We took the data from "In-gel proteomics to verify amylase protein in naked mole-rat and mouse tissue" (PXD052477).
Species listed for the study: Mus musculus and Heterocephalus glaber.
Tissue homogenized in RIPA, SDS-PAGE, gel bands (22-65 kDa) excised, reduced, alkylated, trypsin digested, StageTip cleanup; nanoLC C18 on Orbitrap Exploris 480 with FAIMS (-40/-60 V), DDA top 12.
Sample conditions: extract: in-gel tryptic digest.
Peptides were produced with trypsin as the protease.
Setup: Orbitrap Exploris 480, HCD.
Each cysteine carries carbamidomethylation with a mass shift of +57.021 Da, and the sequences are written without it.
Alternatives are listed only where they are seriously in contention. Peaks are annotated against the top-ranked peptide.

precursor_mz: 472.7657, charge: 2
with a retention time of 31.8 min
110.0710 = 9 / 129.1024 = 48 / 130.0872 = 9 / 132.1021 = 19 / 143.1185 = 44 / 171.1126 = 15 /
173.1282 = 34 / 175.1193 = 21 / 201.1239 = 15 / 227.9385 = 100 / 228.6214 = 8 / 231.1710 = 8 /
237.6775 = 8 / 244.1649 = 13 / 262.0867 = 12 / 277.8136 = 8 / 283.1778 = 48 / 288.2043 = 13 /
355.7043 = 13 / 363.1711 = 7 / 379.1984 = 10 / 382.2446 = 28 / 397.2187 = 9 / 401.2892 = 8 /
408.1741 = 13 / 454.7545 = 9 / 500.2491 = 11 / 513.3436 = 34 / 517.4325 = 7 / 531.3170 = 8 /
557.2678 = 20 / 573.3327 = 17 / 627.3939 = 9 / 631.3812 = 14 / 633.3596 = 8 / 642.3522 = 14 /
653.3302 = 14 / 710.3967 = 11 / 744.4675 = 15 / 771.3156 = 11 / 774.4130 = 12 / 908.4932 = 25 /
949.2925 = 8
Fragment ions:
y1: 132.1021
y2: 231.1710
y5: 513.3436
y6: 627.3939
y7: 774.4130
b2: 171.1126
y7-17^2+: 379.1984
a2: 143.1185
Putative peptide: GLM(+15.99)NPGKVL (firm, 99%)
Modifications: oxidation on M3
Error: +0.8 ppm
Explained intensity: 20%
Neutral mass: 943.517 Da